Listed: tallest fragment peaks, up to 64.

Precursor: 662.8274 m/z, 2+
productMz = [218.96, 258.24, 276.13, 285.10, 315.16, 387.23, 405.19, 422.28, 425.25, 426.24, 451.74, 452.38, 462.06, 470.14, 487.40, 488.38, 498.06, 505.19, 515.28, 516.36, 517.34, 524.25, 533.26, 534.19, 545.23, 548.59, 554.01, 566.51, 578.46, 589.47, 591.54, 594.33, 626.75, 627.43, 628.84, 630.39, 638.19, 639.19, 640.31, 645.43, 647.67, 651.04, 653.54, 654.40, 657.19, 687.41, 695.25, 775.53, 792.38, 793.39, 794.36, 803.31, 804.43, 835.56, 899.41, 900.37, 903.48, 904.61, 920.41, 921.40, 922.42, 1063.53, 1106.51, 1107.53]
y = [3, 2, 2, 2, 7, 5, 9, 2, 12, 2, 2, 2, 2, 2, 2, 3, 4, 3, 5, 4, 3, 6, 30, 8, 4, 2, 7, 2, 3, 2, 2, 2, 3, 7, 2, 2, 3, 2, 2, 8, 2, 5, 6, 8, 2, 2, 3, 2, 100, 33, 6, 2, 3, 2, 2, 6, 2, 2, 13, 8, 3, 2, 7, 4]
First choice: FAGEQPGNVYSR (almost certain, 99%)
Modified residues: none | Monoisotopic mass: 1323.6208 Da | Share of listed intensity explained: 66% | Bonds covered: 7 of 11 | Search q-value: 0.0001 | Observed mass: 1323.640 Da
Fragment annotation: 218.96 [b2]; 258.24 [b3-H2O]; 387.23 [b4-H2O]; 405.19 [b4]; 425.25 [y3]; 426.24 [y3 13C]; 505.19 [a5]; 515.28 [b5-H2O]; 524.25 [y4]; 533.26 [b5]; 534.19 [b5 13C]; 638.19 [y5]; 695.25 [y6]; 792.38 [y7]; 793.39 [y7 13C]; 900.37 [b9]; 903.48 [y8-NH3]; 920.41 [y8]; 921.40 [y8 13C]; 1106.51 [y10]; 1107.53 [y10 13C]

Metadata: Digested with trypsin. Precursors were fragmented using CID; instrument: Orbitrap Fusion. MS2 resolution: low (0.5 m/z tolerance).